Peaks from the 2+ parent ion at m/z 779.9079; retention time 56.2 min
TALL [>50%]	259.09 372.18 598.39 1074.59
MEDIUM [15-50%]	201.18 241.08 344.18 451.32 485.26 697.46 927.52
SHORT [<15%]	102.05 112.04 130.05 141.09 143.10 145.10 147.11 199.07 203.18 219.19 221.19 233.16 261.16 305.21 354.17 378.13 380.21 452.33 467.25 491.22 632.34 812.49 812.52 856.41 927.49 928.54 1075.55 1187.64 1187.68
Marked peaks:
y1: 451.32
y2: 598.39
y3: 697.46
y4: 812.49
y5: 927.52
y6: 1074.59
y7: 1187.68
b1: 130.05
b2: 259.09
b3: 372.18
b4: 485.26
b5: 632.34
b2-H2O: 241.08
b3-H2O: 354.17
b4-H2O: 467.25
a3: 344.18
LF internal: 261.16
LFDD internal: 491.22
Interpretation: [+42.0106]-SELLFDDVFK[+304.2054]
P(correct): 0.99
Elemental formula: C66[13C]7H111N14[15N]O22; Cleavages seen: 9 of 9; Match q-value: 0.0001; Observed mass: 1557.801 Da

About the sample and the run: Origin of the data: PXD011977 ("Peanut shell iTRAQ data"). Sample source (organism): Arachis hypogaea. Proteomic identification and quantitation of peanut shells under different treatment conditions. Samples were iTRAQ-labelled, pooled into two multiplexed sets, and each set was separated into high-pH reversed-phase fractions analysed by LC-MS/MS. Sample conditions: run type: fraction series; material: shell; extract: high-pH reversed-phase peptide fraction; itraq channels: mixed treatment conditions. The proteins had been digested by trypsin. The spectra were recorded on TripleTOF 5600.